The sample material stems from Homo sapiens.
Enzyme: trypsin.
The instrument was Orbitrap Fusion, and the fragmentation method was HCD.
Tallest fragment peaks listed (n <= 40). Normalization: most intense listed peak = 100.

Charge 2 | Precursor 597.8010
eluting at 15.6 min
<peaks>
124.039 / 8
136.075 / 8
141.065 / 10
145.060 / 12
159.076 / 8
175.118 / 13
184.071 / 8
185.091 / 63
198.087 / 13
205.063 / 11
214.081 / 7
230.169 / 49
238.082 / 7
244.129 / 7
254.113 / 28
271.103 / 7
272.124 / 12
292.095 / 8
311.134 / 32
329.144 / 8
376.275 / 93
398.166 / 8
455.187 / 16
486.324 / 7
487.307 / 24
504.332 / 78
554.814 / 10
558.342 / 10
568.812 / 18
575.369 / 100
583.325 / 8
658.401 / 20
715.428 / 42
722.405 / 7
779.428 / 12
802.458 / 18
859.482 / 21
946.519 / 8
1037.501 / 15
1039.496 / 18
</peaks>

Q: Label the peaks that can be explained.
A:
m/z 376.275: y1
m/z 504.332: y2
m/z 575.369: y3
m/z 722.405: y4
m/z 779.428: y5
m/z 185.091: b2
m/z 272.124: b3
m/z 329.144: b4
m/z 486.324: y2-H2O
m/z 487.307: y2-NH3
m/z 558.342: y3-NH3
m/z 715.428: y5-CH4SO
m/z 802.458: y6-CH4SO
m/z 859.482: y7-CH4SO
m/z 946.519: y8-CH4SO
m/z 254.113: b3-H2O
m/z 311.134: b4-H2O
m/z 398.166: b5-H2O
m/z 455.187: b6-H2O
m/z 244.129: a3
m/z 141.065: internal AS-H2O
m/z 145.060: internal SG
m/z 159.076: internal AS
m/z 205.063: internal GM[Oxidation]
m/z 292.095: internal SGM[Oxidation]
m/z 230.169: intact tag

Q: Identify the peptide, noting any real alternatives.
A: [Acetyl]-AASGSGM[Oxidation]AQK[TMT6plex]
Certainty: 0.99

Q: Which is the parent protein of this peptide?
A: COP9 signalosome complex subunit 5 (COPS5, Q92905), residues 2 to 11.

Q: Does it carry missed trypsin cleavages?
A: No.